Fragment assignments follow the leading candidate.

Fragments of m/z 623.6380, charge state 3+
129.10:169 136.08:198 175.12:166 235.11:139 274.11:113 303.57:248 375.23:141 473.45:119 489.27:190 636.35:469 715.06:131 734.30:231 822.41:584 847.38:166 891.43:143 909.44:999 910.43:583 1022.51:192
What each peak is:
  175.12 y1
  375.23 y3
  489.27 y4
  636.35 y5
  822.41 y7
  909.44 y8
  1022.51 y9
  734.30 b7
  847.38 b8
  891.43 y8-H2O
  235.11 a2
  274.11 SGE internal
Candidate sequences:
#1 FDGGEEVLISGEFNSLR (99%)
Modified residues: none
Calculated mass: 1867.8952 Da
Precursor mass error: -1.6 ppm
Explained intensity: 71%
Bond coverage: 8 of 16
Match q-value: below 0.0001
Protein match: 2,4-dienoyl-CoA reductase [(3E)-enoyl-CoA-producing], mitochondrial (DECR1, A0A3Q1LNW7)
Protein's organism: Bos taurus

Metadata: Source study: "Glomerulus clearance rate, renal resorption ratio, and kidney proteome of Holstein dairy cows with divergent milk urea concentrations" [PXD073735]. Species sampled: Bos taurus. Recorded for this sample: strain: German Holstein; material: kidney cortex and medulla; medium: total mixed ration, 15% crude protein. The protease here was trypsin. Data acquired on Q Exactive HF.